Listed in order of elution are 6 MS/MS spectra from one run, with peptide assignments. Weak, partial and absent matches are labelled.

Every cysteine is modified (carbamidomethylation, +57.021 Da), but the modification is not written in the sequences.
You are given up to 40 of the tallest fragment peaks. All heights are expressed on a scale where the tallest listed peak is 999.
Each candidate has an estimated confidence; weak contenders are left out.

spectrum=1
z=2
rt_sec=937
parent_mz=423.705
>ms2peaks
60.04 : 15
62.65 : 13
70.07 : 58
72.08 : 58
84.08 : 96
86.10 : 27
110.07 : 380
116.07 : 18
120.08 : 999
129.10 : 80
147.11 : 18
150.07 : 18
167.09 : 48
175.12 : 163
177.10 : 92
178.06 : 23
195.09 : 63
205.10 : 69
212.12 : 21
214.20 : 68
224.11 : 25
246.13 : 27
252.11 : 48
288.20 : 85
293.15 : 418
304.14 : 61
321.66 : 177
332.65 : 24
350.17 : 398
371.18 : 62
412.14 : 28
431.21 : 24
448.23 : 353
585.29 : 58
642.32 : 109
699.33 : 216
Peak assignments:
m/z 175.12: y1
m/z 288.20: y2
m/z 448.23: y3
m/z 585.29: y4
m/z 293.15: y4(2+)
m/z 642.32: y5
m/z 321.66: y5(2+)
m/z 699.33: y6
m/z 350.17: y6(2+)
m/z 205.10: b2
m/z 431.21: y3-17
m/z 177.10: a2
m/z 167.09: int(GH-28)
m/z 195.09: int(GH)
m/z 252.11: int(GGH)
m/z 412.14: int(GGHC)
m/z 86.10: imm(L/I)
m/z 110.07: imm(H)
m/z 120.08: imm(F)
Candidates, best first:
1) FGGHCIR (prob. 99%)
Chemical formula: C36H55N13O9S

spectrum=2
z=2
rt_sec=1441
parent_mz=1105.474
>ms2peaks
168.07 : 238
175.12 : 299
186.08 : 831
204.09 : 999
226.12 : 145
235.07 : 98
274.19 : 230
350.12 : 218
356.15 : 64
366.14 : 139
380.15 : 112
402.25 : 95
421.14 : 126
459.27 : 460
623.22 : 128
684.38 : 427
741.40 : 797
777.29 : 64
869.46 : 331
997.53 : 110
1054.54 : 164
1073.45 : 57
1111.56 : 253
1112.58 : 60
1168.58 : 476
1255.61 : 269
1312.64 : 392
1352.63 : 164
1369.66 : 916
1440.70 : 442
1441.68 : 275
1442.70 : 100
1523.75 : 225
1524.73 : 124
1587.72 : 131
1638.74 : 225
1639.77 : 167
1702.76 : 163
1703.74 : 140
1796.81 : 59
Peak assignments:
m/z 175.12: y1
m/z 274.19: y2
m/z 402.25: y3
m/z 459.27: y4
m/z 684.38: y6
m/z 741.40: y7
m/z 869.46: y8
m/z 997.53: y9
m/z 1054.54: y10
m/z 1111.56: y11
m/z 1168.58: y12
m/z 1255.61: y13
m/z 1312.64: y14
m/z 1369.66: y15
m/z 1440.70: y16
m/z 1587.72: y17
m/z 1702.76: y18
m/z 350.12: b3
m/z 623.22: b6
m/z 1352.63: y15-17
m/z 777.29: b8-64
m/z 226.12: int(PQ)
m/z 235.07: int(M(+15.99)S)
m/z 421.14: int(M(+15.99)SAD)
Candidates, best first:
1) MAM(+15.99)SADM(+15.99)AGGSGGGQQGPQGQVR (prob. 65%)
2) M(+15.99)AMSADM(+15.99)AGGSGGGQQGPQGQVR (prob. 35%)
Localization is not certain.

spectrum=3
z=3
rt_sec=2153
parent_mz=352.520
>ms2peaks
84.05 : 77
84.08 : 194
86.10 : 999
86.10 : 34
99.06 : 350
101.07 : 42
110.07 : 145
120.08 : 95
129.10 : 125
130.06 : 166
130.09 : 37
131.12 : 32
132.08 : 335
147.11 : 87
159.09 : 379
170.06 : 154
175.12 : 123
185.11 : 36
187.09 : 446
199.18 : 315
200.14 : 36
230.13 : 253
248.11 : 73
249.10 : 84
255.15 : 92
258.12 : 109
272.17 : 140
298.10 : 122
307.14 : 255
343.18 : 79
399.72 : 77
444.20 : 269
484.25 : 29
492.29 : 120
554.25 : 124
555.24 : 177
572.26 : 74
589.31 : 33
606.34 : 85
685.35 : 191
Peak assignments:
m/z 147.11: y1
m/z 307.14: y2
m/z 444.20: y3
m/z 572.26: y4
m/z 685.35: y5
m/z 343.18: y5(2+)
m/z 399.72: y6(2+)
m/z 258.12: b2
m/z 129.10: y1-18
m/z 130.09: y1-17
m/z 554.25: y4-18
m/z 555.24: y4-17
m/z 484.25: y7-17(2+)
m/z 230.13: a2
m/z 298.10: int(HC)
m/z 492.29: int(LLQH)
m/z 84.05: imm(Q-17)
m/z 84.08: imm(K-17)
m/z 86.10: imm(L/I)
m/z 101.07: imm(Q)
m/z 110.07: imm(H)
m/z 159.09: imm(W)
Candidates, best first:
1) AWLLQHCK (prob. 99%)
Chemical formula: C48H74N14O11S

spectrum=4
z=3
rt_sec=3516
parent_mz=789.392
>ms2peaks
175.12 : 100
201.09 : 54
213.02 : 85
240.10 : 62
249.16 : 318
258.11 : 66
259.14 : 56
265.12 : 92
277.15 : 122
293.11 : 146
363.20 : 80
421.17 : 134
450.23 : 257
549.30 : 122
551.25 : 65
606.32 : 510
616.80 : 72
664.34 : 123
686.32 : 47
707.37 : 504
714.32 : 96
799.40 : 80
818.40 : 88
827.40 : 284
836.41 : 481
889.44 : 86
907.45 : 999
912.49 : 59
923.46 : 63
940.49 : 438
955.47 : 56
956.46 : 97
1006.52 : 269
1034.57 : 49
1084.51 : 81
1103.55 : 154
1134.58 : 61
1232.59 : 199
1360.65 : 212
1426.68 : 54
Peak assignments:
m/z 175.12: y1
m/z 363.20: y3
m/z 450.23: y4
m/z 549.30: y5
m/z 606.32: y6
m/z 707.37: y7
m/z 836.41: y8
m/z 907.45: y9
m/z 1006.52: y10
m/z 1134.58: y11
m/z 1426.68: y13
m/z 277.15: b2
m/z 714.32: b6
m/z 827.40: b7
m/z 940.49: b8
m/z 1103.55: b9
m/z 1232.59: b10
m/z 616.80: b10(2+)
m/z 1360.65: b11
m/z 818.40: y8-18
m/z 889.44: y9-18
m/z 923.46: b8-17
m/z 249.16: a2
m/z 201.09: int(AE)
m/z 240.10: int(EQ-18)
m/z 258.11: int(EQ)
m/z 265.12: int(YE-28)
m/z 293.11: int(YE)
m/z 421.17: int(YEQ)
Candidates, best first:
1) YLEGNHLIYEQVAETGVSSTR (prob. 99%)
Chemical formula: C103H160N28O36

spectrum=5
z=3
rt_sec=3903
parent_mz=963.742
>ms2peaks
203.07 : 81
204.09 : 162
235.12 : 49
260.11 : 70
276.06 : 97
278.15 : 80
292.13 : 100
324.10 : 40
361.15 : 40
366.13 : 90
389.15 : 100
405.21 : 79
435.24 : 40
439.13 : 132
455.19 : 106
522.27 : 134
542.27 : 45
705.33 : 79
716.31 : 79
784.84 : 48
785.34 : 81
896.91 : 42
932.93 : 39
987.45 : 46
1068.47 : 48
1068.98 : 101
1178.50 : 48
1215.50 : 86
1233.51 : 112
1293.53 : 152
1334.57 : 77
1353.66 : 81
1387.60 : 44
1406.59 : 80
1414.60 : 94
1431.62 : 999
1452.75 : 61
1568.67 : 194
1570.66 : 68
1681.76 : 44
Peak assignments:
m/z 435.24: y3
m/z 522.27: y4
m/z 1233.51: y10
m/z 1334.57: y11
m/z 1431.62: y12
m/z 716.31: y12(2+)
m/z 1568.67: y13
m/z 784.84: y13(2+)
m/z 1681.76: y14
m/z 1068.47: y17(2+)
m/z 203.07: b2
m/z 366.13: b3
m/z 1215.50: y10-18
m/z 1414.60: y12-17
m/z 896.91: y15-17(2+)
m/z 235.12: int(HP)
m/z 276.06: int(CD)
m/z 292.13: int(YQ)
m/z 324.10: int(YC)
m/z 389.15: int(CDL)
m/z 405.21: int(YQL)
m/z 439.13: int(DYC)
m/z 455.19: int(YYQ)
m/z 542.27: int(YQLH)
m/z 785.34: y13(2+) M+1
m/z 1068.98: y17(2+) M+1
Candidates, best first:
1) SDYCDLYYQLHPTGTCYTESPYR (prob. 90%)
Chemical formula: C127H177N31O43S2

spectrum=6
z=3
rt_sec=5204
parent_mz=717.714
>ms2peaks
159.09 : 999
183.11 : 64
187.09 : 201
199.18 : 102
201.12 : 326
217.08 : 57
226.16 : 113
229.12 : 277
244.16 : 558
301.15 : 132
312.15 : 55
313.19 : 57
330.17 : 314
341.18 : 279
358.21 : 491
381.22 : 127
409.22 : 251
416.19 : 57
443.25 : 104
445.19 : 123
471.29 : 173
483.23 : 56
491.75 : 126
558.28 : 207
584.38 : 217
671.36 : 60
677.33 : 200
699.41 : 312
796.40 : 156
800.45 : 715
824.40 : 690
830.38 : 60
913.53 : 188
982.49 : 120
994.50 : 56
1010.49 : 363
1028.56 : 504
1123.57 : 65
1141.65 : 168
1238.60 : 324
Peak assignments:
m/z 244.16: y2
m/z 358.21: y3
m/z 471.29: y4
m/z 584.38: y5
m/z 699.41: y6
m/z 800.45: y7
m/z 913.53: y8
m/z 1028.56: y9
m/z 1141.65: y10
m/z 409.22: b4
m/z 677.33: b7
m/z 824.40: b8
m/z 1010.49: b9
m/z 1123.57: b10
m/z 1238.60: b11
m/z 226.16: y2-18
m/z 341.18: y3-17
m/z 330.17: b7-18(2+)
m/z 994.50: b18-17(2+)
m/z 381.22: a4
m/z 982.49: a9
m/z 201.12: int(LD-28)
m/z 217.08: int(TD)
m/z 229.12: int(LD)
m/z 416.19: int(PGNF)
m/z 443.25: int(LDIT)
m/z 445.19: int(DITD)
m/z 159.09: imm(W)
Candidates, best first:
1) GTIHPGNFWLDITDLLNPK (prob. 99%)
Chemical formula: C100H151N25O28

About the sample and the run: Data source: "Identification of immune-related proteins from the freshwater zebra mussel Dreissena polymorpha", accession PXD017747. This sample is of Dreissena polymorpha origin. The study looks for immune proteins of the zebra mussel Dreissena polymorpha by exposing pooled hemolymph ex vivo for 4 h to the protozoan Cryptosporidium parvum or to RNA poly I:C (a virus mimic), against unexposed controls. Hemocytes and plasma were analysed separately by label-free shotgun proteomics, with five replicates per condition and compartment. Proteins were cut into peptides with trypsin. The spectra were recorded on Q Exactive HF.